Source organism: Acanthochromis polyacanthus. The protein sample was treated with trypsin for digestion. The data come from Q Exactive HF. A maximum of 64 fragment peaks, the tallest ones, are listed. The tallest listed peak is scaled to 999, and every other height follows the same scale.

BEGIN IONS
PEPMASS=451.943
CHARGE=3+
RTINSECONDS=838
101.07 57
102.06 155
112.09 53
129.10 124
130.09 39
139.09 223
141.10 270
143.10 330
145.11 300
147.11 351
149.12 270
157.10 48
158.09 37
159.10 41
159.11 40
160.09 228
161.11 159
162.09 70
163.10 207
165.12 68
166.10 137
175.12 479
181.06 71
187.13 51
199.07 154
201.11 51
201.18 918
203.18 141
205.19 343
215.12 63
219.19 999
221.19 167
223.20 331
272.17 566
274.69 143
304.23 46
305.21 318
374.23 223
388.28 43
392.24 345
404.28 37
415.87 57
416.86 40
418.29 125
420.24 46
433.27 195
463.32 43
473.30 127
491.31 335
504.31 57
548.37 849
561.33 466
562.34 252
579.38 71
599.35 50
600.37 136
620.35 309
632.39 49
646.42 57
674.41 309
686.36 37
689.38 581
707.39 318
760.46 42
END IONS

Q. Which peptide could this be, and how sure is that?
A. [iTRAQ8plex]-SVESVPK[iTRAQ8plex]
P(correct): 98%

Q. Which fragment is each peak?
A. 548.37 y(2); 274.69 y(2)++; 392.24 b(1); 491.31 b(2); 620.35 b(3); 707.39 b(4); 473.30 b(2)-H2O; 689.38 b(4)-H2O; 463.32 a(2); 102.06 imm. E; 305.21 tag ion

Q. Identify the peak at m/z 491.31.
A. m/z 491.31 = b(2); the first 2 residues (SV), charge 1+.